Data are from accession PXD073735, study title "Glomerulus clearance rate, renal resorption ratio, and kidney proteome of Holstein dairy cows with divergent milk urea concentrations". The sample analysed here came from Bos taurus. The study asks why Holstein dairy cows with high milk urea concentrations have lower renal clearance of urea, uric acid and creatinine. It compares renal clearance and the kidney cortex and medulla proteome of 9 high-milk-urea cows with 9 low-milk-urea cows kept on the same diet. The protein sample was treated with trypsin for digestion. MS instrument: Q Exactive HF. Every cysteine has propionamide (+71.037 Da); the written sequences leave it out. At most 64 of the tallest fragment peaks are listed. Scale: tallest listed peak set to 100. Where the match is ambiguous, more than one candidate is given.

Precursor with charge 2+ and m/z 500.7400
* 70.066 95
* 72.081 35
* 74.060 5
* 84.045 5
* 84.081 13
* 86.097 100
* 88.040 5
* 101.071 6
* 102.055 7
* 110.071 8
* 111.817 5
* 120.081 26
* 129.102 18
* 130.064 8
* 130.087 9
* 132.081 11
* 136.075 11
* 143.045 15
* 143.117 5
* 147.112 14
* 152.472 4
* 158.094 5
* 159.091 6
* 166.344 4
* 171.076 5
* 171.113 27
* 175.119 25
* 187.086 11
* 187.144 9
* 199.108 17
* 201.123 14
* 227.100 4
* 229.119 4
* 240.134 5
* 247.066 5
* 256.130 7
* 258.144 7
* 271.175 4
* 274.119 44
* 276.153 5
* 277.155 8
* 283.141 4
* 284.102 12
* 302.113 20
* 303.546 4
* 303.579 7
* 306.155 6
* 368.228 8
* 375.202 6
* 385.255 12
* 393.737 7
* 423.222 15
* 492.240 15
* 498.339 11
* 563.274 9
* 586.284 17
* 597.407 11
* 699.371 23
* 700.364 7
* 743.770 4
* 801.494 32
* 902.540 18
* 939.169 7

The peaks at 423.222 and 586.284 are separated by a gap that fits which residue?
The residue matching the gap of 163.062 is tyrosine (Y), residue mass 163.063.

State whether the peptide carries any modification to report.
None.

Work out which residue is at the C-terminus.
Lysine, i.e. K.

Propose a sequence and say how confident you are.
1. DWLYFEK (99%)

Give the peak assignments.
84.045 = immonium E-H2O | 84.081 = immonium K-NH3 | 86.097 = immonium L/I | 88.040 = a1 | 102.055 = immonium E | 120.081 = immonium F | 129.102 = y1-H2O | 130.087 = y1-NH3 | 136.075 = immonium Y | 147.112 = y1 | 159.091 = immonium W | 258.144 = y2-H2O | 274.119 = a2 | 276.153 = y2 | 284.102 = b2-H2O | 302.113 = b2 | 423.222 = y3 | 586.284 = y4 | 699.371 = y5

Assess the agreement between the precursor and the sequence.
The theoretical value, m/z 500.7424, yields a relative error of -4.7 ppm.